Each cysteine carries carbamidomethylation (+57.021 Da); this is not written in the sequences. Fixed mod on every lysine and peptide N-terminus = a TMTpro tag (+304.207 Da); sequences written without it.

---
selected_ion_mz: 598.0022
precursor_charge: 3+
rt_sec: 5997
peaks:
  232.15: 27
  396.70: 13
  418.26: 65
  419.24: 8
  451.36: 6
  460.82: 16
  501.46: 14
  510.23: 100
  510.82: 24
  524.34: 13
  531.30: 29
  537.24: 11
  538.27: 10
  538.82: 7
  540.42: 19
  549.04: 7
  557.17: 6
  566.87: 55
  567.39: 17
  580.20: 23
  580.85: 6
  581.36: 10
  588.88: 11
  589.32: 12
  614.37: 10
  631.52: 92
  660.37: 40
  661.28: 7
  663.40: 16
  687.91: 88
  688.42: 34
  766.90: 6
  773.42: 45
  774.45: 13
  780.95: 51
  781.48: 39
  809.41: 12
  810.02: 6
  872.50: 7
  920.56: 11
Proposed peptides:
  TGTVEQVLELWGR [99%]
Molecular formula: C74[13C]7H131N19[15N]2O24 | Precursor mass error: -0.2 ppm | Cleavages seen: 9 of 12 | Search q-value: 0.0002 | Organism: Streptomyces formicae | Precursor neutral mass: 1790.985 Da | Order not fixed by the main ion series: T1-V4
Peak identities: 510.23 [b7^2+] | 631.52 [b9^2+] | 687.91 [b10^2+] | 418.26 [y3] | 566.87 [b8^2+] | 780.95 [b11^2+] | 773.42 [y6] | 660.37 [y5] | 531.30 [y4] | 232.15 [y2] | 460.82 [b6^2+] | 663.40 [b4] | 396.70 [b5^2+] | 809.41 [b12^2+] | 920.56 [b6] | 419.24 [y3 isotope] | 872.50 [y7] | 661.28 [y5 isotope]

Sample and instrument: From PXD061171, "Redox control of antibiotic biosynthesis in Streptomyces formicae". Sample organism: Streptomyces formicae. Recorded for this sample: material: whole-cell biomass; medium: SFM agar; time: 5 days growth. Digested with trypsin. Run on Orbitrap Eclipse, fragmented with CID. The fragment scans are low resolution (about ±0.5 m/z).